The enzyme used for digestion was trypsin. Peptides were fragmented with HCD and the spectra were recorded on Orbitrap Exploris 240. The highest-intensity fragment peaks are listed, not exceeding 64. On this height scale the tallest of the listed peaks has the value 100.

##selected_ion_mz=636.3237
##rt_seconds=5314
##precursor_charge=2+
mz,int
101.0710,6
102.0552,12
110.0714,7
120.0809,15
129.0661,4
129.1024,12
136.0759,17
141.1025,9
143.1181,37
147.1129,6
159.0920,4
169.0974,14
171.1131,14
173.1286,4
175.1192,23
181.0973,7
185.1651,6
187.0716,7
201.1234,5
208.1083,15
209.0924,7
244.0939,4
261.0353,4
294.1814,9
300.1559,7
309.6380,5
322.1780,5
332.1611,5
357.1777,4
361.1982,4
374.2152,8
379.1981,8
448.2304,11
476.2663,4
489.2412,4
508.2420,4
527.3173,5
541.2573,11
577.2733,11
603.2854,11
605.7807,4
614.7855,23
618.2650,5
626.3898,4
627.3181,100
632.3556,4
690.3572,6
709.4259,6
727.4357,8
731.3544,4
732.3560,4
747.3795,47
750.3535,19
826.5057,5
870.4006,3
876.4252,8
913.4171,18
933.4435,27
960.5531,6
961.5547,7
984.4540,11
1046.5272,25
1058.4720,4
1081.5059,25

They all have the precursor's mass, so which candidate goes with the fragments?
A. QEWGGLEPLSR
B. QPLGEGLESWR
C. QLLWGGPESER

Answer: B

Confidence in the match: firm
Labelled peaks:
a1+: 101.0710
E immonium: 102.0552
int LG-CO: 143.1181
W immonium: 159.0920
int LG: 171.1131
y1+: 175.1192
int GE: 187.0716
b2-H2O+: 208.1083
b2-NH3+: 209.0924
int GEG: 244.0939
int LGE: 300.1559
b3-NH3+: 322.1780
int LGEG: 357.1777
y2+: 361.1982
b4-NH3+: 379.1981
y3+: 448.2304
b5-NH3+: 508.2420
y4+: 577.2733
parent-H2O++: 627.3181
y5+: 690.3572
y6+: 747.3795
y7+: 876.4252
y8+: 933.4435
y9+: 1046.5272